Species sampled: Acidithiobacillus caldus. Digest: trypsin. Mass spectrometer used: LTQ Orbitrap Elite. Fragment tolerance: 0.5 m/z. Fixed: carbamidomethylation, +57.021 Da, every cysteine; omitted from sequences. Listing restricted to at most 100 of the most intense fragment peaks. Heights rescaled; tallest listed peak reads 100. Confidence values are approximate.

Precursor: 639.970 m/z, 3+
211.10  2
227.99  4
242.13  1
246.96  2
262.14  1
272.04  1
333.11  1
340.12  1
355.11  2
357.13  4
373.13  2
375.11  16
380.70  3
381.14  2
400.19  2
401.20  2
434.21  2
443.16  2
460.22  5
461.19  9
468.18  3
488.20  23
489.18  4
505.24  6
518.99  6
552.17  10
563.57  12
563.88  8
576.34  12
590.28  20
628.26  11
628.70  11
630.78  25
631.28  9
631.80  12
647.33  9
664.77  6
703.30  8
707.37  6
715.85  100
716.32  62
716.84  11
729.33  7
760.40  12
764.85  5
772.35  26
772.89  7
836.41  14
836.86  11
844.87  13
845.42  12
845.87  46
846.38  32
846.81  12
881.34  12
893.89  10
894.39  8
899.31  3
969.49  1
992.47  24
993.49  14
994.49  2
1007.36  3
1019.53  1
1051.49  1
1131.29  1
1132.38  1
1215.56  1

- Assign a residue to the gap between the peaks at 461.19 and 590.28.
  Delta = 129.09; match: glutamate (E) (residue mass 129.04).

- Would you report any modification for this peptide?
  No, none to report.

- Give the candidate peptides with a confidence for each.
  MDQLPTREEDIEQASR (confidence 0.99)

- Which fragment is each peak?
  357.13 [b3-H2O]; 375.11 [b3]; 460.22 [a4]; 461.19 [y4]; 488.20 [b4]; 489.18 [b4 M+1]; 590.28 [y5]; 664.77 [b11²⁺]; 703.30 [y6]; 715.85 [y12²⁺]; 729.33 [b12²⁺]; 772.35 [y13²⁺]; 836.41 [y14²⁺]; 893.89 [y15²⁺]; 1215.56 [b10]